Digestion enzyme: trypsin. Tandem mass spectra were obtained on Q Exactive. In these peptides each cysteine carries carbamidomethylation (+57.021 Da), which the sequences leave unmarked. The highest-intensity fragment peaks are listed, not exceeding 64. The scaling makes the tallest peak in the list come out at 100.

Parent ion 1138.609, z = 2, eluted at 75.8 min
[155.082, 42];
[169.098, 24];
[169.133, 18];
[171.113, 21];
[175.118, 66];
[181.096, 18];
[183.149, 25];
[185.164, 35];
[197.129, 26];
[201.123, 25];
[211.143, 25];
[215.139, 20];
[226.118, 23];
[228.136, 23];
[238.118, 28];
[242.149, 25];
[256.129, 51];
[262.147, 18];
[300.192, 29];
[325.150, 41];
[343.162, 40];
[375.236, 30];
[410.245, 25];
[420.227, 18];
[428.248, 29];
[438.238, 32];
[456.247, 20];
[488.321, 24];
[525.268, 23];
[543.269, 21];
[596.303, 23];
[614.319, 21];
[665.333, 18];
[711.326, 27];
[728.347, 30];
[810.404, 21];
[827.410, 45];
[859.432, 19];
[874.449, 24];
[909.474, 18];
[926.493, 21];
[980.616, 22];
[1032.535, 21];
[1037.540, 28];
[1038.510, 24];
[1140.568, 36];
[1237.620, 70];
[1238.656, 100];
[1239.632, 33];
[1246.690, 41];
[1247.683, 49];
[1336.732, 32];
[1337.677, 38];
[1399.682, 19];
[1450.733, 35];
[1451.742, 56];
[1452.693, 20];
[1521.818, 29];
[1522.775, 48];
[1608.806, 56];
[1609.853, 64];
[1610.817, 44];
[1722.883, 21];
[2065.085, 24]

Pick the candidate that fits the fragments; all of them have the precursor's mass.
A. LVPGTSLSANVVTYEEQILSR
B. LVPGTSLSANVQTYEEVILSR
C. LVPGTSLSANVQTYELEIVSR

The answer is A, LVPGTSLSANVVTYEEQILSR. Count of matched b and y ions: 12 for A, 10 for B and 8 for C.

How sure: high, 99%
Assignments:
ion	m/z
y1	175.118
a2	185.164
PGT-H2O internal	238.118
PGT internal	256.129
y2	262.147
VVT internal	300.192
PGTS internal	343.162
y3	375.236
PGTSL internal	456.247
y4	488.321
y7	874.449
y19 2+	1032.535
y8	1037.540
y10	1237.620
y11	1336.732
y12	1450.733
y12 iso1	1451.742
y13	1521.818
y14	1608.806